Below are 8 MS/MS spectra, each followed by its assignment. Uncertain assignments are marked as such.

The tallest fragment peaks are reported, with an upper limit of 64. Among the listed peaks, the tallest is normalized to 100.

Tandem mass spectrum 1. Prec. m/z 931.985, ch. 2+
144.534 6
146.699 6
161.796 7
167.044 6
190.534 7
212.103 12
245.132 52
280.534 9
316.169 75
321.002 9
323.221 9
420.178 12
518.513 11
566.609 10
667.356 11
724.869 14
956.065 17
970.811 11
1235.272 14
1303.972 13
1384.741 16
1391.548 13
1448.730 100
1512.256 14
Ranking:
  LMAVPNLSM(ox)LETVDSVK - 60%
  something else - 40%
What each peak is: 1448.73 = y13; 724.87 = y13++; 245.13 = b2; 316.17 = b3; 212.10 = int PN

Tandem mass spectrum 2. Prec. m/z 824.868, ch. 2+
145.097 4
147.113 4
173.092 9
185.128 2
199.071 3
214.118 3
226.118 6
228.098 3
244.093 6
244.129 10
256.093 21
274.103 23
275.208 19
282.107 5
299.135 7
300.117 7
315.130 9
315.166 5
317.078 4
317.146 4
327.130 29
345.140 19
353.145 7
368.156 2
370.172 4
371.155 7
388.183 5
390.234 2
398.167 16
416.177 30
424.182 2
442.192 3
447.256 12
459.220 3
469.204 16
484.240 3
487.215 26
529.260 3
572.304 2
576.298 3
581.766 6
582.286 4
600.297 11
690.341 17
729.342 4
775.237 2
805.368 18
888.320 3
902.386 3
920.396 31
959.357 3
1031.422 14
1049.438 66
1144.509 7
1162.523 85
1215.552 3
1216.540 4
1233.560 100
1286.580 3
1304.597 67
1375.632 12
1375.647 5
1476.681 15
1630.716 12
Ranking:
  GDTAAALEDDNEGDKK - 99%
What each peak is: 147.11 = y1; 275.21 = y2; 390.23 = y3; 447.26 = y4; 576.30 = y5; 690.34 = y6; 805.37 = y7; 920.40 = y8; 1049.44 = y9; 1162.52 = y10; 581.77 = y10++; 1233.56 = y11; 1304.60 = y12; 1375.63 = y13; 1476.68 = y14; 274.10 = b3; 345.14 = b4; 416.18 = b5; 487.22 = b6; 600.30 = b7; 729.34 = b8; 902.39 = y8-H2O; 1031.42 = y9-H2O; 1144.51 = y10-H2O; 1215.55 = y11-H2O; 1216.54 = y11-NH3; 1286.58 = y12-H2O; 256.09 = b3-H2O; 327.13 = b4-H2O; 398.17 = b5-H2O; 469.20 = b6-H2O; 582.29 = b7-H2O; 317.15 = a4; 388.18 = a5; 459.22 = a6; 572.30 = a7; 145.10 = int TA-CO; 173.09 = int TA; 185.13 = int AL; 214.12 = int AAA; 244.09 = int NE; 244.13 = int DK; 315.17 = int TAAA

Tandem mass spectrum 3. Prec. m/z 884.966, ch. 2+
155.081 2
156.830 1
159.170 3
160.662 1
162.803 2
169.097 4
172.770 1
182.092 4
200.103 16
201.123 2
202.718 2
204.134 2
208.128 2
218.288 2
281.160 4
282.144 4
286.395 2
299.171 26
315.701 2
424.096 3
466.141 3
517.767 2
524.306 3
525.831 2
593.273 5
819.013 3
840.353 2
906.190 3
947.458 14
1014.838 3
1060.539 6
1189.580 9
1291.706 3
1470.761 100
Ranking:
  QAVPALELGTAWEEVR - 90%
What each peak is: 947.46 = y8; 1060.54 = y9; 1189.58 = y10; 1470.76 = y13; 200.10 = b2; 299.17 = b3; 182.09 = b2-H2O; 281.16 = b3-H2O; 282.14 = b3-NH3; 169.10 = int PA; 524.31 = int PALEL

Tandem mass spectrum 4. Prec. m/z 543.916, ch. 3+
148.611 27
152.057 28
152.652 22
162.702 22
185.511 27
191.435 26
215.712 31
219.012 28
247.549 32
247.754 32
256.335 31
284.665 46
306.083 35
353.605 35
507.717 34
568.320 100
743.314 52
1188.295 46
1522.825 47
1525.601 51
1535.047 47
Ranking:
  STDEEAEAQTPQAPR - 60%
  something else - 40%
What each peak is: 568.32 = y5; 284.67 = y5++

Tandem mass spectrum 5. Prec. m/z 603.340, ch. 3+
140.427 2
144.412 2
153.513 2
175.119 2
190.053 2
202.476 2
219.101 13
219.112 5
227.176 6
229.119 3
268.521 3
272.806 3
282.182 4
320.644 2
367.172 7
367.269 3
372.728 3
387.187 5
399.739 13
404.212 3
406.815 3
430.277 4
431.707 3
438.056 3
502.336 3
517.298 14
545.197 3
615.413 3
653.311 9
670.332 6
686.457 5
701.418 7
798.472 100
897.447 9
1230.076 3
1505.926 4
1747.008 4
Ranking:
  QAIGWNINIPALLQEK - 90%
What each peak is: 404.21 = y3; 517.30 = y4; 701.42 = y6; 798.47 = y7; 399.74 = y7++; 670.33 = b6; 387.19 = y3-NH3; 227.18 = int LL; 282.18 = int IPA

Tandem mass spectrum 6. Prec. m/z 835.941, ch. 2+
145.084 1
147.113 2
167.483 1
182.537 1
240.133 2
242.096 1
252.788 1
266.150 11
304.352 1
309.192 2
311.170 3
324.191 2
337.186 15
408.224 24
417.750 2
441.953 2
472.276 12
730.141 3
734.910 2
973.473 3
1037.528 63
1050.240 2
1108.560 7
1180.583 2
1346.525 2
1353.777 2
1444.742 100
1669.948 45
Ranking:
  (ac)-ALPPAAAPPGANEPLDK - 90%
What each peak is: 147.11 = y1; 472.28 = y4; 1037.53 = y10; 1108.56 = y11; 1444.74 = y15; 324.19 = b3; 240.13 = int PAA; 266.15 = int PPA; 311.17 = int PAAA; 337.19 = int PPAA; 408.22 = int PPAAA

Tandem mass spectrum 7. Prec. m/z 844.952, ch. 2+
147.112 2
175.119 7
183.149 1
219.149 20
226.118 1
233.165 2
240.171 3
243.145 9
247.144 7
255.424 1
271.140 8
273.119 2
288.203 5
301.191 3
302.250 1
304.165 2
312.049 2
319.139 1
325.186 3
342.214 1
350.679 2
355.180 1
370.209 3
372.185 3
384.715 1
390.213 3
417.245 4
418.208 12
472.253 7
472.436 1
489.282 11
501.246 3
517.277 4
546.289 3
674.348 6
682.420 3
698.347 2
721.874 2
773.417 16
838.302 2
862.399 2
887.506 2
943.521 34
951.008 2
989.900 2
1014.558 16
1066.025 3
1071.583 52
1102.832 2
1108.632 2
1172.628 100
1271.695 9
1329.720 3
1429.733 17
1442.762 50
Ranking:
  FVGGGVTGAGLVQEEIR - 99%
What each peak is: 175.12 = y1; 288.20 = y2; 417.25 = y3; 546.29 = y4; 674.35 = y5; 773.42 = y6; 943.52 = y8; 1014.56 = y9; 1071.58 = y10; 1172.63 = y11; 1271.70 = y12; 1442.76 = y15; 247.14 = b2; 304.17 = b3; 418.21 = b5; 517.28 = b6; 219.15 = a2; 390.21 = a5; 489.28 = a6; 271.14 = int VGGG

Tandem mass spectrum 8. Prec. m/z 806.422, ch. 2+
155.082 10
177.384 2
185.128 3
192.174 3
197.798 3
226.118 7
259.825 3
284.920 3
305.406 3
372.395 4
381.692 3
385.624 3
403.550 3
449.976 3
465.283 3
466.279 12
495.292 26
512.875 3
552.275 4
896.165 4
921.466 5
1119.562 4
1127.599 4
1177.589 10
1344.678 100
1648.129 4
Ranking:
  GPLPAGPTPDDVPGPPK - 90%
What each peak is: 495.29 = y5; 921.47 = y9; 1119.56 = y11; 1344.68 = y14; 155.08 = b2; 226.12 = int PAG

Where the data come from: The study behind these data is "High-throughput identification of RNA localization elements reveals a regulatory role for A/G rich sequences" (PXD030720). This sample is of Mus musculus origin. The study identifies RNA sequence elements in mouse 3′ UTRs that direct transcripts to neurites, using a massively parallel reporter assay in neuronal cell lines. Proteins binding the identified localization elements were found by pull-down with desthiobiotinylated RNA probes from lysates of differentiated CAD or N2a cells, followed by LC-MS/MS. Peptides were produced with trypsin as the protease. These spectra were measured on Q Exactive HF. The peak lists were processed by MaxQuant, which moves fragments of known charge to their 1+ m/z.